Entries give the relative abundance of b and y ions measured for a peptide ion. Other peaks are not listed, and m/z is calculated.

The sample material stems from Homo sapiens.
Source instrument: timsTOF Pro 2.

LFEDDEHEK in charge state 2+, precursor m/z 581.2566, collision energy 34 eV
261.160,100 b2
413.214,69 y3
542.257,70 y4
772.311,70 y6
901.353,35 y7
1048.422,70 y8

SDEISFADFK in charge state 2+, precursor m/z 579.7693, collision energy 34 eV
203.066,38 b2
294.181,52 y2
332.109,18 b3
409.208,44 y3
445.193,31 b4
480.245,74 y4
532.225,28 b5
627.314,50 y5
714.346,100 y6
827.430,41 y7
956.472,33 y8
1071.499,38 y9

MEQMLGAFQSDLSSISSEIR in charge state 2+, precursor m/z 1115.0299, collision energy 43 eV
389.149,98 b3
504.278,54 y4
520.189,100 b4
591.310,72 y5
633.273,39 b5
690.295,68 b6
761.332,30 b7
791.426,66 y7
878.458,48 y8
908.400,73 b8
991.542,72 y9
1036.459,15 b9
1106.569,79 y10
1123.491,54 b10
1193.601,79 y11
1321.659,49 y12
1351.602,100 b12
1539.765,63 y14
1596.786,26 y15

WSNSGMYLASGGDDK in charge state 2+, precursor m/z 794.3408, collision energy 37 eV
475.194,51 b4
491.210,23 y5
532.215,87 b5
578.242,57 y6
649.279,65 y7
663.255,58 b6
762.363,53 y8
925.426,43 y9
939.403,100 b8
1056.467,53 y10
1113.488,52 y11
1200.520,10 y12
1211.515,58 b12
1314.563,63 y13
1401.595,57 y14

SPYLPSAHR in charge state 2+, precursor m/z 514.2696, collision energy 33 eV
348.155,37 b3
461.239,37 b4
470.247,36 y4
567.300,100 y5
680.384,71 y6
843.447,36 y7
853.420,87 b8

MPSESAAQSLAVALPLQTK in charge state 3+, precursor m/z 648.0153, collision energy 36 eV
376.219,100 y3
445.175,45 b4
489.303,28 y4
532.207,36 b5
586.356,79 y5
603.244,24 b6
674.281,43 b7
699.440,14 y6
749.435,36 y15 2+
770.477,84 y7
802.340,63 b8
869.545,55 y8
889.372,36 b9
940.583,53 y9
1002.456,18 b10
1073.493,51 b11
1140.699,9 y11
1172.562,34 b12

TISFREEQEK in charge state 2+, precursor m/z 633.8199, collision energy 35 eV
215.139,73 b2
404.214,100 y3
662.299,24 y5
734.383,72 b6
818.400,23 y6
863.426,45 b7
965.469,69 y7
991.484,51 b8
1052.501,80 y8
1120.527,44 b9

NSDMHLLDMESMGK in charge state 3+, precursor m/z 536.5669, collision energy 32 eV
335.175,69 y3
422.207,88 y4
551.249,54 y5
580.776,88 y10 2+
682.290,61 y6
703.809,87 y12 2+
797.317,35 y7
910.401,100 y8
1023.485,25 y9

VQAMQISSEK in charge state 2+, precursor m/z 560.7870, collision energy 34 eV
228.134,37 b2
276.155,44 y2
299.171,34 b3
363.187,14 y3
430.212,18 b4
450.219,81 y4
563.304,67 y5
691.362,92 y6
822.403,39 y7
893.440,100 y8
1021.498,17 y9